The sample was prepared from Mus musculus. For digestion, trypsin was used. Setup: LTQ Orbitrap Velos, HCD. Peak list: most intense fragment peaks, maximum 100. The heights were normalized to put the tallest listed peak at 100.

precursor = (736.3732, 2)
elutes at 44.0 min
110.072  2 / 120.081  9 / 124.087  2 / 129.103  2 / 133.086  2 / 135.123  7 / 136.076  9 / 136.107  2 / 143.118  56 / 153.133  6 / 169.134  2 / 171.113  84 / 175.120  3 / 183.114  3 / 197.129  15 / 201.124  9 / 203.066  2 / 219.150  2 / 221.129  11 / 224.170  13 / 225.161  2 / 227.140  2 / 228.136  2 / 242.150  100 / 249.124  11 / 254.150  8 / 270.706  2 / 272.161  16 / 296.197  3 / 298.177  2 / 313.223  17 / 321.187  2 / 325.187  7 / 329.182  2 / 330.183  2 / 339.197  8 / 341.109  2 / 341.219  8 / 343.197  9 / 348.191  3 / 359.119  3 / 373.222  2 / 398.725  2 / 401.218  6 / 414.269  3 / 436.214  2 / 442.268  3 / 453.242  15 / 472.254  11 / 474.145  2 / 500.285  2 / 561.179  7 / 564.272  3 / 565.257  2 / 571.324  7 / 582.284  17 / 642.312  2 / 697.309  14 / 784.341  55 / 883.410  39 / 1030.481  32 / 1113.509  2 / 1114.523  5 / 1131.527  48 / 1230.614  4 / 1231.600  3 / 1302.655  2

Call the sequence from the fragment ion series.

Precursor m/z = 736.3732, charge = 2+, neutral mass = 1470.732 Da.

y fragments, read from the C-terminus, starting with one water and one proton (19.018):
y1 153.133: +134.115 = K(+6.02)
y2 224.170: +71.037 = A
y3 339.197: +115.027 = D
y4 453.242: +114.045 = N
y5 582.284: +129.042 = E
y6 697.309: +115.025 = D
y7 784.341: +87.032 = S
y8 883.410: +99.069 = V
y9 1030.481: +147.071 = F
y10 1131.527: +101.046 = T
Delta (MH+ - last y): 340.21 = residues not identified by this step

b series (read from the N-terminus; start 1.007, a proton):
b2 171.113: +170.106 = possibly A + V, or G + L/I (order not shown)
b3 242.150: +71.037 = A
b4 341.219: +99.069 = V
b5 442.268: +101.049 = T

What the steps support is (170.106 Da)AVTFVSDENDAK(+6.02); they leave the rest open.

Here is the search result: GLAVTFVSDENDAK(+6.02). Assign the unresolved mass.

GL weighs 170.106, for the gap of 170.106.
The peptide's calculated mass is 1470.730 Da.

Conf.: 99%
Assigned peaks:
153.13	y1
224.17	y2
339.20	y3
453.24	y4
582.28	y5
697.31	y6
784.34	y7
883.41	y8
1030.48	y9
1131.53	y10
171.11	b2
242.15	b3
341.22	b4
442.27	b5
135.12	y1-H2O
136.11	y1-NH3
321.19	y3-H2O
436.21	y4-NH3
564.27	y5-H2O
565.26	y5-NH3
1113.51	y10-H2O
642.31	y12-H2O++
571.32	b6-H2O
143.12	a2
313.22	a4
414.27	a5
183.11	int VT-H2O
201.12	int VT
203.07	int SD
221.13	int TF-CO
249.12	int TF
254.15	int AVT-H2O
272.16	int AVT
330.18	int VTF-H2O
341.11	int DEN-H2O
348.19	int VTF
359.12	int DEN
474.15	int DEND
120.08	Imm-F